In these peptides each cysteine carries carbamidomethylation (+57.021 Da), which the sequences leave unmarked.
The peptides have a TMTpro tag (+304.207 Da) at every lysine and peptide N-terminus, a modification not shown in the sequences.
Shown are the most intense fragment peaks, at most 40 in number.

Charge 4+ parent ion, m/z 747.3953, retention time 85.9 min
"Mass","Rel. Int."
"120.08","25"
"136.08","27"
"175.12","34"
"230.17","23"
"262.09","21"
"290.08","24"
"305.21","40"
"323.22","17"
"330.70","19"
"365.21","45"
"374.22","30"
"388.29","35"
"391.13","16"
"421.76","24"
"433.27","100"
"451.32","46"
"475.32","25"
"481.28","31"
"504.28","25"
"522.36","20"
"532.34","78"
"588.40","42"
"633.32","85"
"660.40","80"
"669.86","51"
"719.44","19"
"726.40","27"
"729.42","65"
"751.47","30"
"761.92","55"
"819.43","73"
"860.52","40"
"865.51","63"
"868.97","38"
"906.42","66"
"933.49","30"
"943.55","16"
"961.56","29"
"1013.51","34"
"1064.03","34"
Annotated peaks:
* 175.12 = y1
* 504.28 = y4
* 633.32 = y5
* 906.42 = y8
* 669.86 = y9 2+
* 726.40 = y10 2+
* 761.92 = y11 2+
* 819.43 = y12 2+
* 868.97 = y13 2+
* 933.49 = y14 2+
* 1013.51 = y15 2+
* 1064.03 = y16 2+
* 433.27 = b1
* 532.34 = b2
* 660.40 = b3
* 860.52 = b5
* 961.56 = b6
* 729.42 = b4-H2O
* 943.55 = b6-H2O
* 262.09 = int. TC
* 290.08 = int. CE
* 391.13 = int. TCE
* 305.21 = whole tag
Peptide call: QVQSLTCEVDALKGTN(+0.98)ESLER
Assignment confidence: 0.98
Modifications: deamidation on N16 | Error: -1.8 ppm | Intensity explained: 67% | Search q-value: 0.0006 | Protein: Vimentin (VIM, P08670) | Location: 322-342

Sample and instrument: Source organism: Homo sapiens. The proteins had been digested by trypsin. The peptide ions were fragmented by HCD; the mass spectrometer was Orbitrap Exploris 480.